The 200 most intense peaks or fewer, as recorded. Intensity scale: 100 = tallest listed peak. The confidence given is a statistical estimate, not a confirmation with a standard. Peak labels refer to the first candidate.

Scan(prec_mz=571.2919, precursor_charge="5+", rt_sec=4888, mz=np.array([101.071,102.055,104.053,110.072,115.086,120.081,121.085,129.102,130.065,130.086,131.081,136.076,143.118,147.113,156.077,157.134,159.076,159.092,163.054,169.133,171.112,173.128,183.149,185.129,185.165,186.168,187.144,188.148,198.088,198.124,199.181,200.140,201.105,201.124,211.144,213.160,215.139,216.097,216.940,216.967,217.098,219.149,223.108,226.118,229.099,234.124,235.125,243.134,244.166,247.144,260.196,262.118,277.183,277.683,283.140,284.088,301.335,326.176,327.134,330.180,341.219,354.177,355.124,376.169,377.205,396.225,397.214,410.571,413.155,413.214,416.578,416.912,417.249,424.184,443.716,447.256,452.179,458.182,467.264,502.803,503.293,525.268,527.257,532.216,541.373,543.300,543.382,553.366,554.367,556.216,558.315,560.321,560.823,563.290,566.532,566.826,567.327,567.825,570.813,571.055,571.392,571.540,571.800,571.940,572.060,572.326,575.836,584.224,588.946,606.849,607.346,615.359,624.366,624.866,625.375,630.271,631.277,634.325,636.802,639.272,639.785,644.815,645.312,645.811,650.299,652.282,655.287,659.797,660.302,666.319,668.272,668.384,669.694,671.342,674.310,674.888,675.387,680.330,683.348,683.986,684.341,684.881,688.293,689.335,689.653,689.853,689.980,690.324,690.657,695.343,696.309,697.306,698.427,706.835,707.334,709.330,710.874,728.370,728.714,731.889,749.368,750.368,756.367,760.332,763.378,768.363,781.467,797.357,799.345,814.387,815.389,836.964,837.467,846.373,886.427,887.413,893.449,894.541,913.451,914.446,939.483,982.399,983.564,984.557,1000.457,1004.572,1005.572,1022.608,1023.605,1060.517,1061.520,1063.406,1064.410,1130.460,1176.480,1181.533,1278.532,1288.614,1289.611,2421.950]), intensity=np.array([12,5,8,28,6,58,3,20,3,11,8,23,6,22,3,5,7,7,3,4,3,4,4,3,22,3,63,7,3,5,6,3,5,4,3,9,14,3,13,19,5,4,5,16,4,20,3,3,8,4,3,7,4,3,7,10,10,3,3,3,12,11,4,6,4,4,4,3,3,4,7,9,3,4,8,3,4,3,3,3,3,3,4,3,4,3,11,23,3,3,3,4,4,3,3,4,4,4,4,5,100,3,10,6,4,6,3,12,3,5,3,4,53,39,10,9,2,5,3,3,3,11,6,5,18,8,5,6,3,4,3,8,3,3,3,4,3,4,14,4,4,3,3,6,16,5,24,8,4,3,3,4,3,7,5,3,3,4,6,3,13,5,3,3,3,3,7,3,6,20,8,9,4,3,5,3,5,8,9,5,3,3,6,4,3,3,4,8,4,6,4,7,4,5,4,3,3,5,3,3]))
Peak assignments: 147.113 [y1], 553.366 [y4], 277.183 [y4^2], 668.384 [y5], 781.467 [y6], 894.541 [y7], 1022.608 [y8], 575.836 [y9^2], 624.366 [y10^2], 416.578 [y10^3], 674.888 [y11^2], 913.451 [y22^3], 262.118 [b2], 668.272 [b5], 1063.406 [b8], 532.216 [b8^2], 1176.480 [b9], 639.272 [b10^2], 696.309 [b11^2], 129.102 [y1-18], 130.086 [y1-17], 326.176 [y5-17^2], 1005.572 [y8-17], 502.803 [y8-18^2], 503.293 [y8-17^2], 566.826 [y9-18^2], 567.327 [y9-17^2], 615.359 [y10-18^2], 630.271 [b10-18^2], 234.124 [a2], 354.177 [int PQQ], 467.264 [int PQQL], 101.071 [imm. Q], 102.055 [imm. E], 110.072 [imm. H], 120.081 [imm. F], 136.076 [imm. Y], 121.085 [imm. F iso1], 235.125 [a2 iso1], 277.683 [y4^2 iso1], 416.912 [y10^3 iso1], 417.249 [y10^3 iso2], 554.367 [y4 iso1], 567.825 [y9-17^2 iso1], 624.866 [y10^2 iso1], 675.387 [y11^2 iso1], 1023.605 [y8 iso1], 1064.410 [b8 iso1]
Putative peptide: NFYNEHEEITNLTPQQLIDLRHK (high)
Mods: none
Molecular formula: C126H194N36O40
Theoretical neutral mass: 2851.4253 Da
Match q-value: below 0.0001
Organism: Mus musculus
Observed mass: 2851.423 Da
Residues whose order the peaks leave open: Y3-E5, H6-E8, L20-H22

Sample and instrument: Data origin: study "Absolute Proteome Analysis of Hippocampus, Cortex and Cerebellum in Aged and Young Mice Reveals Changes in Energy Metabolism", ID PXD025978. The analysed material came from Mus musculus. Recorded for this sample: strain: C57BL/10J; extract: SDS lysate, MED FASP LysC and trypsin digest. Digestion was done with trypsin. Fragmentation by HCD; spectra measured on Q Exactive HF.